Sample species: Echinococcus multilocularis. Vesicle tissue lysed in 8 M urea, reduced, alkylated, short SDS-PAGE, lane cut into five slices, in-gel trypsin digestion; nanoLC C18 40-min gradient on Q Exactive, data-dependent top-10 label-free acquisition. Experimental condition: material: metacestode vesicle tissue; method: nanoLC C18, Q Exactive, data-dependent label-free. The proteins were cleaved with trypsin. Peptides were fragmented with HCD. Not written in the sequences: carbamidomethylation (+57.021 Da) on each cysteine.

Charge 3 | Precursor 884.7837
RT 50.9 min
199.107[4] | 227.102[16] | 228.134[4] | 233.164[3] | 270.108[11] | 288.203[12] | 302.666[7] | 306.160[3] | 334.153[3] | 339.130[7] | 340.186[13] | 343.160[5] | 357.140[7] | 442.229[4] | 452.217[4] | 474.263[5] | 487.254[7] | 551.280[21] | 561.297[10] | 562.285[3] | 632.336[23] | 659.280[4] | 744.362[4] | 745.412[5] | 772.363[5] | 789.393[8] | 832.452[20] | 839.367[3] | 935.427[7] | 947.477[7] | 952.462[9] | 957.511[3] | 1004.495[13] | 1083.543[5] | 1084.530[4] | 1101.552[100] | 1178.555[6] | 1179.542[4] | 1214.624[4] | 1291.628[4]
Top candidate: WFIDNIYPELFIPGDSIASGEIR - 99%
Modified residues: none
Calculated mass: 2651.3272 Da
Bonds covered: 15 of 22
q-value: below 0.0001
From protein: Polypeptide N-acetylgalactosaminyltransferase (EmuJ_001035700, A0A068YH42)
Protein positions: 538-560
Taxon: Echinococcus multilocularis
Observed mass: 2651.329 Da
Order not fixed by the main ion series: W1-F2, I3-I6, P8-E9, G20-E21, I22-R23
Interpreted peaks: 199.11 (internal PE-CO); 227.10 (internal PE); 228.13 (internal NI); 270.11 (internal PGD); 288.20 (y2); 306.16 (a2); 334.15 (b2); 340.19 (internal PEL); 343.16 (internal IDN); 357.14 (internal PGDS); 474.26 (y4); 487.25 (internal PELF); 551.28 (y11 2+); 561.30 (y5); 632.34 (y6); 659.28 (b5-NH3); 745.41 (y7); 772.36 (b6-NH3); 789.39 (b6); 832.45 (y8); 935.43 (b7-NH3); 947.48 (y9); 952.46 (b7); 1004.50 (y10); 1083.54 (y11-H2O); 1084.53 (y11-NH3); 1101.55 (y11); 1178.56 (b9); 1214.62 (y12); 1291.63 (b10)